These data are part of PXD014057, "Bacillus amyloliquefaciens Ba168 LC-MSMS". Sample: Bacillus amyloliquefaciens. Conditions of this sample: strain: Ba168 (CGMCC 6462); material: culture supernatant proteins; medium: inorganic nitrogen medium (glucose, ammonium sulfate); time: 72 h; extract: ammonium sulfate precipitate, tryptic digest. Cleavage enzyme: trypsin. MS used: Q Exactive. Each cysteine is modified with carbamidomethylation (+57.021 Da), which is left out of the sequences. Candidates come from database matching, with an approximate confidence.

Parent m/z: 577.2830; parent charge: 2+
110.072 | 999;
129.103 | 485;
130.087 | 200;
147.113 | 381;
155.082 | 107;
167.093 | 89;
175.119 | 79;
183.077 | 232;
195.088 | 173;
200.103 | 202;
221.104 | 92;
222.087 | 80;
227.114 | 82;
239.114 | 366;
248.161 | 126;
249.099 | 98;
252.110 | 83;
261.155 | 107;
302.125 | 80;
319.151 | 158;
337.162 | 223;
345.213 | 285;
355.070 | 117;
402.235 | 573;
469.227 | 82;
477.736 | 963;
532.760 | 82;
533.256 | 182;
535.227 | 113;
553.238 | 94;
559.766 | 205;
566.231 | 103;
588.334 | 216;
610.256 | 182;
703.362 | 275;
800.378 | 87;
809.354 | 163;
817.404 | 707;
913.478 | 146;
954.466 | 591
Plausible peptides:
1. AQHNDSVGPTK | 99%
Calculated monoisotopic mass: 1152.5523 Da; Precursor mass error: -0.8 ppm; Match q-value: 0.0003; Residues whose order the peaks leave open: A1-Q2, S6-V7
Peak annotations:
110.072 | 999 "immonium H";
129.103 | 485 "y(1)-H2O";
130.087 | 200 "y(1)-NH3";
147.113 | 381 "y(1)";
155.082 | 107 "int. GP";
167.093 | 89 "?";
175.119 | 79 "?";
183.077 | 232 "b(2)-NH3";
195.088 | 173 "?";
200.103 | 202 "b(2)";
221.104 | 92 "?";
222.087 | 80 "?";
227.114 | 82 "?";
239.114 | 366 "?";
248.161 | 126 "y(2)";
249.099 | 98 "?";
252.110 | 83 "int. HN";
261.155 | 107 "?";
302.125 | 80 "?";
319.151 | 158 "b(3)-H2O";
337.162 | 223 "b(3)";
345.213 | 285 "y(3)";
355.070 | 117 "?";
402.235 | 573 "y(4)";
469.227 | 82 "y(9)-NH3++";
477.736 | 963 "y(9)++";
532.760 | 82 "y(10)-H2O++";
533.256 | 182 "y(10)-NH3++";
535.227 | 113 "?";
553.238 | 94 "?";
559.766 | 205 "?";
566.231 | 103 "b(5)";
588.334 | 216 "y(6)";
610.256 | 182 "?";
703.362 | 275 "y(7)";
800.378 | 87 "y(8)-NH3";
809.354 | 163 "b(8)";
817.404 | 707 "y(8)";
913.478 | 146 "?";
954.466 | 591 "y(9)"